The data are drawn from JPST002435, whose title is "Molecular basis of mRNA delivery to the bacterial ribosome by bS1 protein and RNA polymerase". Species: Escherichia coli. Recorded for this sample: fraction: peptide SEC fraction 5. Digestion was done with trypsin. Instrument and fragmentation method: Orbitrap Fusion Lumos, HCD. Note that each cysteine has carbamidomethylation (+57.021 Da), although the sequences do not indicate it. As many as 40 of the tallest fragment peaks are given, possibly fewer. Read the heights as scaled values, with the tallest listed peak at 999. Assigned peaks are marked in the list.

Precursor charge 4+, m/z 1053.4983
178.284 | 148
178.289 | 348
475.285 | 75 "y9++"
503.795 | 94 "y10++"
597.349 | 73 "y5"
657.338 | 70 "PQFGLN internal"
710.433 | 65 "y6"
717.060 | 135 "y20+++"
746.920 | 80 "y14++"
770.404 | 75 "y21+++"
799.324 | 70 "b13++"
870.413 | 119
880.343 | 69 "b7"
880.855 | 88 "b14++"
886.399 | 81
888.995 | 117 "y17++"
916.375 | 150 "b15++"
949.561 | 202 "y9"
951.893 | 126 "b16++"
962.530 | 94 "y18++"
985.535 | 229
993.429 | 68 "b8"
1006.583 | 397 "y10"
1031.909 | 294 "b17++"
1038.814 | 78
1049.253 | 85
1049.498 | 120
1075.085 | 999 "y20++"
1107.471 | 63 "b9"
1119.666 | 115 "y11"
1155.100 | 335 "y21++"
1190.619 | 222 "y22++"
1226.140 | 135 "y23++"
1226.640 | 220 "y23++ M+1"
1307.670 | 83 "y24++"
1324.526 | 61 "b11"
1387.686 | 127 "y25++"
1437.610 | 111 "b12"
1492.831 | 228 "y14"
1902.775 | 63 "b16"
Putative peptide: YHQFSGCINCGLCYAACPQFGLNPEFIGPAAITLAHR
ID confidence: 99%
Lower-ranked matches: none
Formula: C187H276N52O52S4
Monoisotopic mass: 4209.9434 Da
Taxon: Escherichia coli
Measured neutral mass: 4209.964 Da
Order not fixed by the main ion series: Y1-C7, C10-G11, P18-Q19, G21-N23, P24-F26, P29-A31, T33-R37